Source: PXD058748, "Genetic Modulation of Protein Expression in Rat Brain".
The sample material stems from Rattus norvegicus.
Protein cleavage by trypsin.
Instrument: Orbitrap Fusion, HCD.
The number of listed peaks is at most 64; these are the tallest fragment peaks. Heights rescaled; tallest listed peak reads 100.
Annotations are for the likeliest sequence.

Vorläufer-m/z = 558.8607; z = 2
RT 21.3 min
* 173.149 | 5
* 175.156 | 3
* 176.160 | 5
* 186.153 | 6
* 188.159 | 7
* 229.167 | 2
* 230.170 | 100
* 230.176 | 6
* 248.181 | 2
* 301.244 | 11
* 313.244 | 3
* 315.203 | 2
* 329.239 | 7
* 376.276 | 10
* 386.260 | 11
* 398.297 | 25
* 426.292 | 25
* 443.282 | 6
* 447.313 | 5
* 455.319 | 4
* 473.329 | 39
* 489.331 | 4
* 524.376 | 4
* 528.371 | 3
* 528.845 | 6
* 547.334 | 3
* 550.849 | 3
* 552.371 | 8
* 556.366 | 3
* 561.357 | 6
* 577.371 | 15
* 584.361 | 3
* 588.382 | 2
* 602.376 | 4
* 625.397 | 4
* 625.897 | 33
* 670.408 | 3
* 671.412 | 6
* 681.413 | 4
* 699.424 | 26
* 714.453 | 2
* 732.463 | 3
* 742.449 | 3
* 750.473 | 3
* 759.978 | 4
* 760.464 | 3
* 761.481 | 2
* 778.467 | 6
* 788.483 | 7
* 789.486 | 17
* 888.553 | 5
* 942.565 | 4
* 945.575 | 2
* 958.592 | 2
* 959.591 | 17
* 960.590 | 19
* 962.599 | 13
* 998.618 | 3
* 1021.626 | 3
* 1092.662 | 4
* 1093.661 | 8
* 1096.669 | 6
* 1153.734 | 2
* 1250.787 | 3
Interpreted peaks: 230.170: whole tag, 301.244: a1, 329.239: b1, 376.276: y1, 386.260: b2, 443.282: b3, 447.313: y2, 528.371: a4, 556.366: b4, 561.357: y3, 670.408: b5, 788.483: y6
Possible sequences:
1. (+229.16)-VGGLNAK(+229.16) (confidence 0.90)
Elemental formula: C44[13C]8H91N11[15N]2O13 | Calculated mass: 1115.7068 Da | Mass error: +0.0 ppm | Bond coverage: 6 of 6 | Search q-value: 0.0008 | Protein's organism: Rattus norvegicus | Measured neutral mass: 1115.707 Da